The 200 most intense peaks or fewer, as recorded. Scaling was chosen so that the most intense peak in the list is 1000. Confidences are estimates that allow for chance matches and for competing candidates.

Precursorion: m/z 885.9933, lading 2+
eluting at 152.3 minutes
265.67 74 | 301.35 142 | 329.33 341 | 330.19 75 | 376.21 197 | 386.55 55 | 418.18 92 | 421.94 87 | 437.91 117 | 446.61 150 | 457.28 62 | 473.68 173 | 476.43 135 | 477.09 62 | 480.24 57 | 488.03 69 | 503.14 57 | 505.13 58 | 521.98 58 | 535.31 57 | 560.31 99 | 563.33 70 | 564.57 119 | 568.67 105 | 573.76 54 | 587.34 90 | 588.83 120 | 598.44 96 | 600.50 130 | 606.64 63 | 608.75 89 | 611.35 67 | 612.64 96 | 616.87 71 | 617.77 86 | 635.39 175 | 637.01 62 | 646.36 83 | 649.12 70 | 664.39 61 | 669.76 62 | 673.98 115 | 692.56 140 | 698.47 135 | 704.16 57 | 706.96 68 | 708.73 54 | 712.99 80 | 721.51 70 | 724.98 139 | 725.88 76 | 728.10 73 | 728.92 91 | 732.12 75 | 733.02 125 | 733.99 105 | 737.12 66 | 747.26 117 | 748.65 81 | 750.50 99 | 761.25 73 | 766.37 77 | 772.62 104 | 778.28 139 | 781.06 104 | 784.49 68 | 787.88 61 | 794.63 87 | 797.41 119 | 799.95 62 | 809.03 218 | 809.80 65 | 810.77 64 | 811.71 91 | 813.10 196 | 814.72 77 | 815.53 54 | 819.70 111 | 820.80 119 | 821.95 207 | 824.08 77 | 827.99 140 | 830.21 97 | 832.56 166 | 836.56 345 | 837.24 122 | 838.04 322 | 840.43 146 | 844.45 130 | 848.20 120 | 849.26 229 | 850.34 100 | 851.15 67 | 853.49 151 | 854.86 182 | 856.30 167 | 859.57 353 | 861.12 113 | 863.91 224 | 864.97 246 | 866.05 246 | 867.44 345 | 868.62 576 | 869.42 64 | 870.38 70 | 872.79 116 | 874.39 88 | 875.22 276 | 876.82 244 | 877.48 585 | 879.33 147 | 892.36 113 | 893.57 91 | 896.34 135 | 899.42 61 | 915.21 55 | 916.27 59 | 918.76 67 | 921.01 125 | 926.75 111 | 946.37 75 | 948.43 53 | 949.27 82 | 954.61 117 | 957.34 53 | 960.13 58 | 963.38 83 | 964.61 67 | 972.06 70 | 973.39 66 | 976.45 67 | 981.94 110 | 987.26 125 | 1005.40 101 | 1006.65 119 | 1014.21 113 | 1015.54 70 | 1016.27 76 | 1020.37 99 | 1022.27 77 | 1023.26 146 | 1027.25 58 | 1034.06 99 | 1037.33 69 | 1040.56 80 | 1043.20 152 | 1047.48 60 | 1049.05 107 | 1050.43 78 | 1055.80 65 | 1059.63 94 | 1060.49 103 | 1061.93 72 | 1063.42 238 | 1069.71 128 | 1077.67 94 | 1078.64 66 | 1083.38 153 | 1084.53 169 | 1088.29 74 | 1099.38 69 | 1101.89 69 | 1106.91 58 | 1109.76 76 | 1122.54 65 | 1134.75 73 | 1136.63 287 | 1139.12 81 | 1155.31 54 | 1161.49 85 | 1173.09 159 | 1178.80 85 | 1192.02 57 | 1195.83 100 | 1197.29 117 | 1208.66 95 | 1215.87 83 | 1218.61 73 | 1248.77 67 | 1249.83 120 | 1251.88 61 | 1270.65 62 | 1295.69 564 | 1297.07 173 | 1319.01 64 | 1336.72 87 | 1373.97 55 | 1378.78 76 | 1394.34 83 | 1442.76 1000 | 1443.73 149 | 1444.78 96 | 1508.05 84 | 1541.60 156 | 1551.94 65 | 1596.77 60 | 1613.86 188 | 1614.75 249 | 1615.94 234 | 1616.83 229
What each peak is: 635.39 y5, 766.37 y6, 1208.66 y10, 1295.69 y11, 1442.76 y12, 329.33 b1, 476.43 b2, 563.33 b3, 664.39 b4, 778.28 b5, 892.36 b6, 1136.63 b8, 1249.83 b9, 1336.72 b10, 1596.77 b12, 646.36 b4-H2O, 874.39 b6-H2O, 301.35 a1, 535.31 a3, 750.50 a5, 877.48 parent-H2O++, 1443.73 y12 iso1
Leading candidate: (tmt)-VFSTNNLMLSFLR
Est. probability: 0.99
Modifications: a TMT 6/10/11-plex tag on the N-terminus; Chemical formula: C78[13C]4H132N19[15N]O21S; Matched intensity: 19%; Bonds covered: 11 of 12

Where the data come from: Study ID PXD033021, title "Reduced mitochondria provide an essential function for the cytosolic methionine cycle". Sample species: Paratrimastix pyriformis. Protease: trypsin. Spectra from Orbitrap Fusion, fragmentation method CID. Low-resolution MS/MS; allow 0.5 m/z on fragment masses.